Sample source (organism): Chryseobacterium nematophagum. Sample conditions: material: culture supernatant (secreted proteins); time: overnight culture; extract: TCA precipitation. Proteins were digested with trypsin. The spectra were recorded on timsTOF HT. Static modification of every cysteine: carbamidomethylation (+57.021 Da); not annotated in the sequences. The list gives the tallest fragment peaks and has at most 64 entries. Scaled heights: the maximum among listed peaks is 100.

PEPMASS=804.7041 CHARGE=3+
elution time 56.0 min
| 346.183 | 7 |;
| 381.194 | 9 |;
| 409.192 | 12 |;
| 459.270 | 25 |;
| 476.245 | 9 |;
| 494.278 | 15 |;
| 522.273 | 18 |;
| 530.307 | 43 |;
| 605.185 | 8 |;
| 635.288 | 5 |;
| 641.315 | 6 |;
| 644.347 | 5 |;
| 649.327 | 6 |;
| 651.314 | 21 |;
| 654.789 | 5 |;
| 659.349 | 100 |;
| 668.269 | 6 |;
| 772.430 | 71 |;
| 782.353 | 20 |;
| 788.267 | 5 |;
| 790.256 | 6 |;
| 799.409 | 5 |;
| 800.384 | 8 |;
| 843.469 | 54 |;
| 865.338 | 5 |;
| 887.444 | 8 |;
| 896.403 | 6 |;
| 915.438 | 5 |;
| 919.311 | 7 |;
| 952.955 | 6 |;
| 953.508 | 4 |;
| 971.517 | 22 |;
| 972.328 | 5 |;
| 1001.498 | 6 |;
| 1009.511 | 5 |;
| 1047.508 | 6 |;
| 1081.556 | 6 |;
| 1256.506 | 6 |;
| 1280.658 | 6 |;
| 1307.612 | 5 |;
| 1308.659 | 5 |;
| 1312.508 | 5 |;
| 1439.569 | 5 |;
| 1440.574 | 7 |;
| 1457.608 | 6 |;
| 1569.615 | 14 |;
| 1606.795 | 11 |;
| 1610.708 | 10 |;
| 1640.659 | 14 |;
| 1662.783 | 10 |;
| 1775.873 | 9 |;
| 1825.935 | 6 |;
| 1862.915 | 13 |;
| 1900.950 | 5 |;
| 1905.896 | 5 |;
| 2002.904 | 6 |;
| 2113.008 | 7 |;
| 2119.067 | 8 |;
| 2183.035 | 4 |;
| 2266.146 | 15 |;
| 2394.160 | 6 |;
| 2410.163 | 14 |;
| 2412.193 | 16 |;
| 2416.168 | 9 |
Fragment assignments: {"y(3)": 346.183, "y(4)": 459.270, "y(5)": 530.307, "y(6)": 659.349, "y(7)": 772.430, "y(8)": 843.469, "y(9)": 971.517, "y(18)": 2002.904, "b(4)": 409.192, "b(5)": 522.273, "b(6)": 651.314, "b(7)": 782.353, "b(8)": 896.403, "b(12)": 1312.508, "b(13)": 1440.574, "y(9)-H2O": 953.508, "a(4)": 381.194, "a(5)": 494.278}
Plausible peptides:
* GFGFIEMNDDEGQQAIEALNGR picked at isotope +1, highly likely
Modified residues: none
Molecular formula: C102H155N29O37S
Share of listed intensity explained: 57%
From protein: RNA-binding protein (D1631_10345, A0A3M7TI25)
Residues: 43-64
Measured neutral mass: 2411.090 Da (M+1 peak)
Order taken from the database: G1-F4, D9-G12, N20-R22